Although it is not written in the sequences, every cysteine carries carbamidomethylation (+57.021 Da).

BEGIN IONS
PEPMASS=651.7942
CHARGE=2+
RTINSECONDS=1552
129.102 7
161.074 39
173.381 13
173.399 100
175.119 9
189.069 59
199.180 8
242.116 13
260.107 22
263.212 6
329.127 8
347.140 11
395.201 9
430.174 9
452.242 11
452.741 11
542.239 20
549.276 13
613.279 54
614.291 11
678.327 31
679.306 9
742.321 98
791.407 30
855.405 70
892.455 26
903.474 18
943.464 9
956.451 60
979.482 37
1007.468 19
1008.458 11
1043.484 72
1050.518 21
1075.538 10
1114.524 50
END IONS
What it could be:
- GMASTLEAM[Oxidation]GYR - 99%
Mods: oxidation on M9 | Elemental formula: C53H87N15O19S2 | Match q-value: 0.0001 | Protein match: Long-chain-fatty-acid--CoA ligase (FEAC_01680, A0A0D8FYC7) | Position in protein: 48-59 | Species: Ferrimicrobium acidiphilum
What each peak is:
161.074: a2+
175.119: y1+
189.069: b2+
260.107: b3+
329.127: b4-H2O+
347.140: b4+
395.201: y3+
430.174: b5-H2O+
542.239: y4+
549.276: y5-CH4SO+
613.279: y5+
742.321: y6+
791.407: y7-CH4SO+
855.405: y7+
892.455: y8-CH4SO+
956.451: y8+
979.482: y9-CH4SO+
1043.484: y9+
1050.518: y10-CH4SO+
1114.524: y10+

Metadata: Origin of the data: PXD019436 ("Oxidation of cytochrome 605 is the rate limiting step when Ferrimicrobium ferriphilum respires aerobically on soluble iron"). This one is from Ferrimicrobium acidiphilum DSM 19497. Digest: trypsin. Fragmentation: HCD; instrument: Orbitrap Fusion.